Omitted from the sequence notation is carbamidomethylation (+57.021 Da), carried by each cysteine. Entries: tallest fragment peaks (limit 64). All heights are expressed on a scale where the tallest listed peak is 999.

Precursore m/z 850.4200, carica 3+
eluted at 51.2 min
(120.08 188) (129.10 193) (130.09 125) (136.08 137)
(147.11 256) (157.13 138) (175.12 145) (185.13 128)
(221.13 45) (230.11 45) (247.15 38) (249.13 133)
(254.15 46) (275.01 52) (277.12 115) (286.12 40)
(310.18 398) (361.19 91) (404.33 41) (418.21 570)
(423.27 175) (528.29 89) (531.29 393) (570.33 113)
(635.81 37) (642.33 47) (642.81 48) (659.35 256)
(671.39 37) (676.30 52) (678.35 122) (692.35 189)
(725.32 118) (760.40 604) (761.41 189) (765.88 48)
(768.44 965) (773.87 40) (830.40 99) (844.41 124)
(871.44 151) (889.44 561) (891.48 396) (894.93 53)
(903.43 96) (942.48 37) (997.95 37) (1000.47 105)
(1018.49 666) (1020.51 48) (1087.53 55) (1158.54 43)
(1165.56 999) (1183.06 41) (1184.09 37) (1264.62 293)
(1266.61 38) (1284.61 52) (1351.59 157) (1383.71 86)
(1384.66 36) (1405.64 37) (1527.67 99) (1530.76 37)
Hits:
1. NALSADVLGRCQVFEETQIGGER	highly likely
Modifications: only the fixed ones
Calculated mass: 2548.2340 Da
Matched intensity: 51%
Backbone bonds with an ion: 10 of 22
Observed mass: 2548.238 Da
Stretches of unproven order: N1-Q12, G21-E22
Fragment matches: 175.12 [y1], 361.19 [y3], 418.21 [y4], 531.29 [y5], 659.35 [y6], 760.40 [y7], 889.44 [y8], 1018.49 [y9], 1165.56 [y10], 1264.62 [y11], 642.33 [y6-17], 1000.47 [y9-18], 157.13 [internal AL-28], 185.13 [internal AL], 230.11 [internal TQ], 247.15 [internal VF], 249.13 [internal FE-28], 277.12 [internal FE], 120.08 [F immonium]

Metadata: The biological material was derived from Homo sapiens. Method used for fragmentation: HCD.